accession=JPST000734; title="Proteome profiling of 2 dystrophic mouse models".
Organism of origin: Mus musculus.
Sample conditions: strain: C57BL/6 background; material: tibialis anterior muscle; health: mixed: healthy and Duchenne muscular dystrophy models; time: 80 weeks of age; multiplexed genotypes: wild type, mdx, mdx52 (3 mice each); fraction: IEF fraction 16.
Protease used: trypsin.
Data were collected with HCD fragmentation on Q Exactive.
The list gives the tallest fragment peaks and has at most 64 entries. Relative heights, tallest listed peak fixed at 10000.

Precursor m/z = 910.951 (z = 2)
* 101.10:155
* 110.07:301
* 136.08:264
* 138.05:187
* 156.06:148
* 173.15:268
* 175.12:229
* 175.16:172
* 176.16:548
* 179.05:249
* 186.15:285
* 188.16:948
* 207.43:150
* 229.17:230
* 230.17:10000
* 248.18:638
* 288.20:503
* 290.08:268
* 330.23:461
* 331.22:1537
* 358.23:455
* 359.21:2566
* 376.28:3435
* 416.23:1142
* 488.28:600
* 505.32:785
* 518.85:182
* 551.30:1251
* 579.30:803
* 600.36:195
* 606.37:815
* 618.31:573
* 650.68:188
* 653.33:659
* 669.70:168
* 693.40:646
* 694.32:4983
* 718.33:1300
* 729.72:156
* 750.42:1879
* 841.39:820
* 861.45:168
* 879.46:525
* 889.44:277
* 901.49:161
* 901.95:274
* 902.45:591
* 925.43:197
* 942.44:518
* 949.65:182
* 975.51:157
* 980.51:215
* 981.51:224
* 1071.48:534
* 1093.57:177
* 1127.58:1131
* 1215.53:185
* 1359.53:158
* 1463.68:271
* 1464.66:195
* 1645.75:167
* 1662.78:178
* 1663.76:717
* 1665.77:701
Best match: (+229.16)-EGYDFTEGSTEK(+229.16) (prob. 99%)
Elemental formula: C74[13C]8H123N15[15N]2O29
Monoisotopic mass: 1819.8882 Da
Intensity explained: 72%
Bonds covered: 11 of 11
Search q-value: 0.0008
Protein match: Sushi, von Willebrand factor type A, EGF and pentraxin domain-containing protein 1 (Svep1, A2AVA0)
Position in protein: 755-766
Organism: Mus musculus
Measured neutral mass: 1819.887 Da
Order not fixed by the main ion series: none
Identified fragments: {"Y immonium": 136.08, "tag ion": 230.17, "a1": 331.22, "b1": 359.21, "y1": 376.28, "b2": 416.23, "y2": 505.32, "a3": 551.30, "b3": 579.30, "y3": 606.37, "y4": 693.40, "b4": 694.32, "y5": 750.42, "b5": 841.39, "y6-H2O": 861.45, "y6": 879.46, "prec-H2O 2+": 901.95, "prec-H2O 2+ M+1": 902.45, "b6": 942.44, "y7": 980.51, "y7 M+1": 981.51, "b7": 1071.48, "y8": 1127.58, "b9": 1215.53}